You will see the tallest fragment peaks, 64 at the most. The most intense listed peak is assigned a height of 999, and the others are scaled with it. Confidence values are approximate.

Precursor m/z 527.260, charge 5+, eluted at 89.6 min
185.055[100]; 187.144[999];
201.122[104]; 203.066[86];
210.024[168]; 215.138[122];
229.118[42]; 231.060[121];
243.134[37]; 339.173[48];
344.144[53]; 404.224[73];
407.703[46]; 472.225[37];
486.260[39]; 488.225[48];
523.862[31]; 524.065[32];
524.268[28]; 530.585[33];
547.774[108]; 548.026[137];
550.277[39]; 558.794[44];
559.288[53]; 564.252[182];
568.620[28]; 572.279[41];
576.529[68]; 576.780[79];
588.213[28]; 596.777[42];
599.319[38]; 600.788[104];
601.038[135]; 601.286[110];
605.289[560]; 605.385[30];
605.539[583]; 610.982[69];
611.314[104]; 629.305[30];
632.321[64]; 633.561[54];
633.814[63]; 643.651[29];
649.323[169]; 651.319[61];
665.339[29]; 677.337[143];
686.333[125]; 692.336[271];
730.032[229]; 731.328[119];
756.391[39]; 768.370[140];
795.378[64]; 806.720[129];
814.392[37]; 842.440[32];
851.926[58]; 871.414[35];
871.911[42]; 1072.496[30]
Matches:
1. TIDDLEDKLKC(+57.02)TKEEHLC(+57.02)TQR: firm, 99%
Calculated mass: 2631.2633 Da
Backbone bonds with an ion: 17 of 20
Measured neutral mass: 2631.264 Da
Fragment assignments: {"y3": 404.224, "y4": 564.252, "y5": 677.337, "y5++": 339.173, "y6": 814.392, "y6++": 407.703, "y7++": 472.225, "y8": 1072.496, "y9++": 600.788, "y10++": 651.319, "y11++": 731.328, "y12++": 795.378, "y12+++": 530.585, "y13++": 851.926, "y14+++": 610.982, "y15+++": 649.323, "y16+++": 692.336, "y17+++": 730.032, "y18+++": 768.370, "y19+++": 806.720, "b2": 215.138, "a2": 187.144, "prec-NH3^5": 523.862, "internal ID-CO": 201.122, "internal DD-CO": 203.066, "internal ID": 229.118, "internal DD": 231.060, "internal LE": 243.134, "internal IDD": 344.144, "prec-NH3^5 iso1": 524.065, "prec-NH3^5 iso2": 524.268, "y9++ iso1": 601.286, "y14+++ iso1": 611.314}

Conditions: Species listed for the study: Homo sapiens and Mus musculus. Proteins were subjected to digestion with trypsin. Source instrument: Q Exactive.